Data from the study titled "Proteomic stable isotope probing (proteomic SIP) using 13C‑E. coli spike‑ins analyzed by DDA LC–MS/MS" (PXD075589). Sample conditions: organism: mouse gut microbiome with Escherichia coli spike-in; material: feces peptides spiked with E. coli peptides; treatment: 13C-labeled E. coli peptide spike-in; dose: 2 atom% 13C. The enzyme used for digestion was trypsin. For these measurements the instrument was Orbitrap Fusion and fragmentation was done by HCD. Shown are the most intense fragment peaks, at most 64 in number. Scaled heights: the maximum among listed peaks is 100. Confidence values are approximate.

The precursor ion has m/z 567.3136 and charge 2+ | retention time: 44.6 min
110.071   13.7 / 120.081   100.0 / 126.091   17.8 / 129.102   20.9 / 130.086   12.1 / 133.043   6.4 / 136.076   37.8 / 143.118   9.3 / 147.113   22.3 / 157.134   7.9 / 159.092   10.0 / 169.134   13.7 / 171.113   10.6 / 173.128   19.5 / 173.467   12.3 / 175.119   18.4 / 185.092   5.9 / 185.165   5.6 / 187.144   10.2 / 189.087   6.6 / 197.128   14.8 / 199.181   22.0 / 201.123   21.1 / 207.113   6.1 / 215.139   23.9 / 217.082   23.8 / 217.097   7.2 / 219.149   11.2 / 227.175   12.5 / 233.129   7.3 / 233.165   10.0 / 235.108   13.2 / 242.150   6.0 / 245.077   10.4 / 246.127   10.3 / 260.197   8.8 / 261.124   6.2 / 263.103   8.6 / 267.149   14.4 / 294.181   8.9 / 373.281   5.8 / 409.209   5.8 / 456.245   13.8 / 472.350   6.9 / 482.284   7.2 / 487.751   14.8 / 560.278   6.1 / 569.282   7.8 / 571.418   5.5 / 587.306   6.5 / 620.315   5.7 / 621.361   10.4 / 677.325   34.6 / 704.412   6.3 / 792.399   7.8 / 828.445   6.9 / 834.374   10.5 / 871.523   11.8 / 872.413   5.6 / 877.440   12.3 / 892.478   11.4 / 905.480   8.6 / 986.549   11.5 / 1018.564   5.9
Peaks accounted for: 147.113 = y1+; 260.197 = y2+; 373.281 = y3+; 472.350 = y4+; 571.418 = y5+; 871.523 = y8+; 986.549 = y9+; 263.103 = b2+; 129.102 = y1-H2O+; 130.086 = y1-NH3+; 235.108 = a2+; 120.081 = immonium F
Proposed sequence: FDDNAVVLIK (0.99)
Modified residues: none; Elemental formula: C52H84N12O16; Intensity explained: 27%; Cleavages seen: 7 of 9; Residues whose order the peaks leave open: D3-A5